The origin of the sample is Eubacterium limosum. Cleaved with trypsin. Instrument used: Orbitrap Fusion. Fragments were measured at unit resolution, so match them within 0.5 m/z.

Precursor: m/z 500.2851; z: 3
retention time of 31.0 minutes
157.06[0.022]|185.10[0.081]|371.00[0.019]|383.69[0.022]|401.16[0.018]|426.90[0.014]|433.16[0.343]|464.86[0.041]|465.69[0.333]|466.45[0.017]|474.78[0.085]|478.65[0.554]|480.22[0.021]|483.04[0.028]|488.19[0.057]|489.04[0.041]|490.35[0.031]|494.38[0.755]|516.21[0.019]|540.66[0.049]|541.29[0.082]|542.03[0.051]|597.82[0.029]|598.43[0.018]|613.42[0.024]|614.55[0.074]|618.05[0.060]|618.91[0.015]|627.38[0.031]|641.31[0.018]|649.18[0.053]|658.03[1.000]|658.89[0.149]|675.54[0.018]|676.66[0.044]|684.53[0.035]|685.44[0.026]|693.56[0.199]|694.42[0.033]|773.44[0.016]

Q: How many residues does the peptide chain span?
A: The peptide has 13 residues.

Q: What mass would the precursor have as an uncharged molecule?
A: The expression (m/z − 1.00728) × 3 evaluates to 1497.833 Da.

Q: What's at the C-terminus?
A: Arginine [R].

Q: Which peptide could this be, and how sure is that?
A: IASFTVNHIDLLR (prob. 0.99)

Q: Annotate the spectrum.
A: b2 185.10, y6^2+ 383.69, y8^2+ 490.35, parent-18^3+ 494.38, y10^2+ 614.55, y11^2+ 658.03, y12^2+ 693.56

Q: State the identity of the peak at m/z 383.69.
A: The ion at m/z 383.69 is y6^2+, corresponding to the last 6 residues (HIDLLR), charge 2+.

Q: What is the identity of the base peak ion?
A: m/z 658.03 corresponds to y11^2+, i.e. the last 11 residues (SFTVNHIDLLR), charge 2+.

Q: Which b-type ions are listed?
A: b2.